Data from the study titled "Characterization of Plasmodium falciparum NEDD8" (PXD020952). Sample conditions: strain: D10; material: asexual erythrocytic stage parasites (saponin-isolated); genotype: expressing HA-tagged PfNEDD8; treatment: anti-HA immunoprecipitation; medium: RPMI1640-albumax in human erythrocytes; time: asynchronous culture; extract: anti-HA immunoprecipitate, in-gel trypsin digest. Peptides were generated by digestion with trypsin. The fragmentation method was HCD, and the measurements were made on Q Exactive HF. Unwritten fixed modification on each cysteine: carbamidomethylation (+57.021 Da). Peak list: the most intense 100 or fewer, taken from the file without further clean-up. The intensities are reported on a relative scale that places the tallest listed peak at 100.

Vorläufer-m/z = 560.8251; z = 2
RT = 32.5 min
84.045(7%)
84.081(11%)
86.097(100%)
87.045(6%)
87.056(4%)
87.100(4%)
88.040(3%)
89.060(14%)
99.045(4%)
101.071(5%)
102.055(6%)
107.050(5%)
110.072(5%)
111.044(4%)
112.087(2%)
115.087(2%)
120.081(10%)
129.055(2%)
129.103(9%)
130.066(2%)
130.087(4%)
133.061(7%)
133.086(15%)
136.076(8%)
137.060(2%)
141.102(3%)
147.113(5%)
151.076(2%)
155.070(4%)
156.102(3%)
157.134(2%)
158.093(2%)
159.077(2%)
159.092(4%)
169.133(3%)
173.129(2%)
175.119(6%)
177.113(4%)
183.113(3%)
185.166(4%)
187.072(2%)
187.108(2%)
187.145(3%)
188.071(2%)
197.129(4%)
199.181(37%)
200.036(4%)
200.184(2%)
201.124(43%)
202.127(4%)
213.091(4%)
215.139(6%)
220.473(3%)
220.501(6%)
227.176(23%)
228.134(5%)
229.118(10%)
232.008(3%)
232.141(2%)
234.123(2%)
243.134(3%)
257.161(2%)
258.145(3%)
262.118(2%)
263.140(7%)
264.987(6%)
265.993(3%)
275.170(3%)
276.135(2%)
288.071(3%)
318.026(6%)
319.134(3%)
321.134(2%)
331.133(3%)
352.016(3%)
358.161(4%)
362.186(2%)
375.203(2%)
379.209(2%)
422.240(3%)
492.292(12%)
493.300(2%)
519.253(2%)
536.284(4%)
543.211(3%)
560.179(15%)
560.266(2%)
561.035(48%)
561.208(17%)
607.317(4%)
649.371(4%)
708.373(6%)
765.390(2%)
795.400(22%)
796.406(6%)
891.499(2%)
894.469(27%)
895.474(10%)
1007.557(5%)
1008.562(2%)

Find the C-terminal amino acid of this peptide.
The residue is arginine (R).

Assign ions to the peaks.
86.097  Imm-L/I
87.100  Imm-L/I 13C
88.040  Imm-D
112.087  Imm-R-NH3
120.081  Imm-F
158.093  y1-NH3
175.119  y1
187.108  internal VS
199.181  a2
200.184  a2 13C
201.124  internal DL-CO
202.127  internal DL-CO 13C
227.176  b2
229.118  internal DL
232.141  y2
362.186  y3-NH3
379.209  y3
492.292  y4
493.300  y4 13C
607.317  y5
708.373  y6
795.400  y7
796.406  y7 13C
894.469  y8
895.474  y8 13C
1007.557  y9
1008.562  y9 13C

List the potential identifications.
1. ILVSTDLFGR [very high, 99%]